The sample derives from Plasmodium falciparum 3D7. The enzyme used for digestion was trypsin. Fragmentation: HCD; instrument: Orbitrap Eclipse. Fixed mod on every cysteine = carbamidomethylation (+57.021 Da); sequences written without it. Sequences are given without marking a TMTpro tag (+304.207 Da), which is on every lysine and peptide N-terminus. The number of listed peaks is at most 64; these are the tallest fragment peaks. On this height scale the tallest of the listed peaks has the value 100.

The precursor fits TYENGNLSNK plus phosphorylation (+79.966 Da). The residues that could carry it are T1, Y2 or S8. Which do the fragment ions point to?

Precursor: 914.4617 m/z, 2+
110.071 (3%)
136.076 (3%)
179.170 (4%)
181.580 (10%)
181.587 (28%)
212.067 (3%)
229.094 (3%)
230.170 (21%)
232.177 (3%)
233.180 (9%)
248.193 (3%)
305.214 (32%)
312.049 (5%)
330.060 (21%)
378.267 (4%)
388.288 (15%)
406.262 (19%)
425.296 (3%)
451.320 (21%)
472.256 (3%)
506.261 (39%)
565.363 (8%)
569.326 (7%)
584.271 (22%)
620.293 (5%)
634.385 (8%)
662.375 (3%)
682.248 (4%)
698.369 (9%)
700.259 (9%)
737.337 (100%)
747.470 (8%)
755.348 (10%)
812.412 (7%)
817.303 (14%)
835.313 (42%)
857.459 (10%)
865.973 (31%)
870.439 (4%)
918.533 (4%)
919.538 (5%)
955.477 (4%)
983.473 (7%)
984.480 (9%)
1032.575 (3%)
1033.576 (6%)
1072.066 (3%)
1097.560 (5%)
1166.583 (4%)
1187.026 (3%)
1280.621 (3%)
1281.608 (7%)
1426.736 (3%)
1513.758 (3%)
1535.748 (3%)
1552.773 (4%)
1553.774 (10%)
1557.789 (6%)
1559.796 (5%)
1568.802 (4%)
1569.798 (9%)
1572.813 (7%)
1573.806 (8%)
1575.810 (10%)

With the modification on S8 there is a fit to b2 at 569.326, b3 at 698.369 and b6 at 983.473; with it on Y2 there is not. The signal assigned to b1 at 406.262, b2 at 569.326 and b3 at 698.369 is compatible with S8 and not with T1. The modification is placed on S8, which gives TYENGNLS(ph)NK.

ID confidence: 0.99
Fragment matches:
| m/z | ion |
|---|---|
| 451.32 | y1 |
| 565.36 | y2 |
| 406.26 | b1 |
| 569.33 | b2 |
| 698.37 | b3 |
| 812.41 | b4 |
| 983.47 | b6 |
| 634.39 | y3-H3PO4 |
| 747.47 | y4-H3PO4 |
| 918.53 | y6-H3PO4 |
| 1032.58 | y7-H3PO4 |
| 378.27 | a1 |
| 955.48 | a6 |
| 136.08 | Imm-Y |
| 305.21 | intact tag |
| 984.48 | b6 13C |